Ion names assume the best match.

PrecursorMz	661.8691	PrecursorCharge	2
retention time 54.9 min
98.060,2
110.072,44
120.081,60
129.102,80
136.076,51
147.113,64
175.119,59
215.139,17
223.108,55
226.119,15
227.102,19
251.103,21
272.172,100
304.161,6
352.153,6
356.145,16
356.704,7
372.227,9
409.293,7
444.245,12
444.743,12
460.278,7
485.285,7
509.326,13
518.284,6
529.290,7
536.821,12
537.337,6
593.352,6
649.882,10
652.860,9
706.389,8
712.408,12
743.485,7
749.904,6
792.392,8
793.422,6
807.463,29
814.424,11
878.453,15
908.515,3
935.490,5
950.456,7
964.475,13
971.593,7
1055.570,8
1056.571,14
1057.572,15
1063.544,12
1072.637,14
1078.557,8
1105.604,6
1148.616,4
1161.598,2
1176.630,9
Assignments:
m/z 129.102: y1-H2O
m/z 136.076: imm(Y)
m/z 147.113: y1
m/z 223.108: a2
m/z 251.103: b2
m/z 352.153: b3
m/z 536.821: y9^2+
m/z 652.860: precursor-H2O^2+
m/z 743.485: y6
m/z 964.475: b8
m/z 971.593: y8
m/z 1063.544: b9
m/z 1072.637: y9
m/z 1176.630: b10
Top candidate: SYTEVIRDVIK
Estimated confidence: confident, 99%
Modified residues: none | Precursor mass error: -0.4 ppm | Bonds covered: 6 of 10 | Source protein: U11/U12 small nuclear ribonucleoprotein 48 kDa protein (Snrnp48, Q9D361) | Protein positions: 236-246 | Species: Mus musculus | Measured neutral mass: 1321.724 Da

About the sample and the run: Taxon: Mus musculus. Digested with trypsin. Instrument and fragmentation method: Q Exactive HF-X, HCD.